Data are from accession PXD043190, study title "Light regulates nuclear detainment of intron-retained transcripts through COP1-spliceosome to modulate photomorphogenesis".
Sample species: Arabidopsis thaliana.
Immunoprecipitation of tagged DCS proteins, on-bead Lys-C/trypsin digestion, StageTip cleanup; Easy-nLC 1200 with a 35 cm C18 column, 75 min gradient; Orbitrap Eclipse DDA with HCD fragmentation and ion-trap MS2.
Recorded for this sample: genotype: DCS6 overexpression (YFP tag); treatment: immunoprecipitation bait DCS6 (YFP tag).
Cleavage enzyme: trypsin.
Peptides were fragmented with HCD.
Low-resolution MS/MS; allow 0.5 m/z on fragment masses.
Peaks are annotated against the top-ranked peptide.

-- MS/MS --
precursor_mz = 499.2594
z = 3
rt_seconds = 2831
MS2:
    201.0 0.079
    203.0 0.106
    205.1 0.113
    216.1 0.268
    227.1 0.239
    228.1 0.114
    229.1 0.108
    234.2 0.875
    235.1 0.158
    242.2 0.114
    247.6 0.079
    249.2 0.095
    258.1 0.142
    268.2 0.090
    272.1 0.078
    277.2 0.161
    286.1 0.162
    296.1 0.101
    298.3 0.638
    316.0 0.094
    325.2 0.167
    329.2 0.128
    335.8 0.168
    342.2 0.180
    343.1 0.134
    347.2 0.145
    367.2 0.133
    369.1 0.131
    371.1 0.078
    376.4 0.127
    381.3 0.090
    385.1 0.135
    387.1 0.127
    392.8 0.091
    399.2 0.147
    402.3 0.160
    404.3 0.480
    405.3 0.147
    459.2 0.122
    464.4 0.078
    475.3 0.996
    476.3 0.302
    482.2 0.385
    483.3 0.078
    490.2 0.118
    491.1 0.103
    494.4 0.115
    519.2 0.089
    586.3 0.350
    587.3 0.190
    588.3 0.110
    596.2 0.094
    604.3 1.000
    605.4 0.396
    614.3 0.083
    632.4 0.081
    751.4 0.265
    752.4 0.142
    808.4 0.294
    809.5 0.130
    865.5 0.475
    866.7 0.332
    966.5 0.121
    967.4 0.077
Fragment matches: 216.1 (y2-18); 227.1 (b2); 234.2 (y2); 342.2 (b3); 347.2 (y3); 376.4 (y7^2+); 404.3 (y4); 405.3 (y4 isotope); 475.3 (y5); 476.3 (y5 isotope); 586.3 (y6-18); 604.3 (y6); 605.4 (y6 isotope); 751.4 (y7); 752.4 (y7 isotope); 808.4 (y8); 809.5 (y8 isotope); 865.5 (y9); 966.5 (y10); 967.4 (y10 isotope)
Top candidate: IIDSTTGGFEAGISK
Match probability: 0.99
Mods: none
Formula: C65H106N16O24
Monoisotopic mass: 1494.7566 Da
Share of listed intensity explained: 53%
Cleavages seen: 11 of 14
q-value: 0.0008
Observed mass: 1494.756 Da
Peptide ends: one end was not made by the enzyme